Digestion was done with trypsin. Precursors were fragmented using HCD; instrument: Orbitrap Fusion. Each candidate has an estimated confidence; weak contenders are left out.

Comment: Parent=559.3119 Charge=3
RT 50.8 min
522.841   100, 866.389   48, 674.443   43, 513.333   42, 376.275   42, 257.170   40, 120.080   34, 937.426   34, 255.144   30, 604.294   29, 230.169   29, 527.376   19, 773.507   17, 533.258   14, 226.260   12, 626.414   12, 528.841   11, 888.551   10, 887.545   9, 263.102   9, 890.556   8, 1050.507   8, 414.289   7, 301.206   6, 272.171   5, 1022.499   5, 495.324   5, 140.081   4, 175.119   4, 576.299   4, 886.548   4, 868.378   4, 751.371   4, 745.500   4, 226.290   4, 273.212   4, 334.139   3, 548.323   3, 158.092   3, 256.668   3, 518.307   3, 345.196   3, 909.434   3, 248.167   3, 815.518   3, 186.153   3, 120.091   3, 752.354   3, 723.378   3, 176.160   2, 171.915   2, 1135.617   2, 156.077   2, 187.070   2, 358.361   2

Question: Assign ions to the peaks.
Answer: 376.275 is y1, 513.333 is y2, 257.170 is y2++, 626.414 is y3, 345.196 is b1, 533.258 is b3, 604.294 is b4, 866.389 is b6, 937.426 is b7, 1050.507 is b8, 495.324 is y2-H2O, 576.299 is a4, 909.434 is a7, 187.070 is int. N(+0.98)A, 263.102 is int. FN(+0.98), 334.139 is int. AFN(+0.98), 120.080 is Imm-F, 230.169 is intact tag

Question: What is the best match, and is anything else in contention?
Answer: (+229.16)-DGMAFN(+0.98)ALIHK(+229.16)
Reliability: 98%

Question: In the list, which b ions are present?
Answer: b1, b3, b4, b6, b7 and b8.

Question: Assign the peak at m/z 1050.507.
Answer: m/z 1050.507 is due to b8, that is, the first 8 residues (DGMAFNAL), charge 1+.

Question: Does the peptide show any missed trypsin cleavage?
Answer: Count: 0.

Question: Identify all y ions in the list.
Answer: y1, y2 and y3.